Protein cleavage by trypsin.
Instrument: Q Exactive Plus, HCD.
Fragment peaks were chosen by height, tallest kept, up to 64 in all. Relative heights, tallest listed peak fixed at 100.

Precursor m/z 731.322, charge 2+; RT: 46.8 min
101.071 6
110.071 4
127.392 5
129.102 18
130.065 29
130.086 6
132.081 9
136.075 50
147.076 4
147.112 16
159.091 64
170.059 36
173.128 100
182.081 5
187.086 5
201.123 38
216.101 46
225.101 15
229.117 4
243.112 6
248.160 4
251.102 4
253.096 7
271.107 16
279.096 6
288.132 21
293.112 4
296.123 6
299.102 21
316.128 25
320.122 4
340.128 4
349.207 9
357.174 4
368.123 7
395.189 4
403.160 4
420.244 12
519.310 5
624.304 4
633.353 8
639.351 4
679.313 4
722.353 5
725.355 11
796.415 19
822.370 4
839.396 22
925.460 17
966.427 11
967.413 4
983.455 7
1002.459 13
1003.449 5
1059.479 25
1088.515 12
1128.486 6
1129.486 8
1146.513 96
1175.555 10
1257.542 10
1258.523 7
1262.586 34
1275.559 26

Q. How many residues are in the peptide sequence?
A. The peptide is 12 residues long.

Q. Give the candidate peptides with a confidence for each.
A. WESGYNTRATNY [0.99]

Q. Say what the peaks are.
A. 182.081 [y1], 296.123 [y2], 624.304 [y5], 725.355 [y6], 839.396 [y7], 1002.459 [y8], 1059.479 [y9], 1146.513 [y10], 1275.559 [y11], 316.128 [b2], 403.160 [b3], 279.096 [y2-NH3], 822.370 [y7-NH3], 1129.486 [y10-NH3], 1257.542 [y11-H2O], 1258.523 [y11-NH3], 288.132 [a2], 136.075 [imm. Y], 159.091 [imm. W]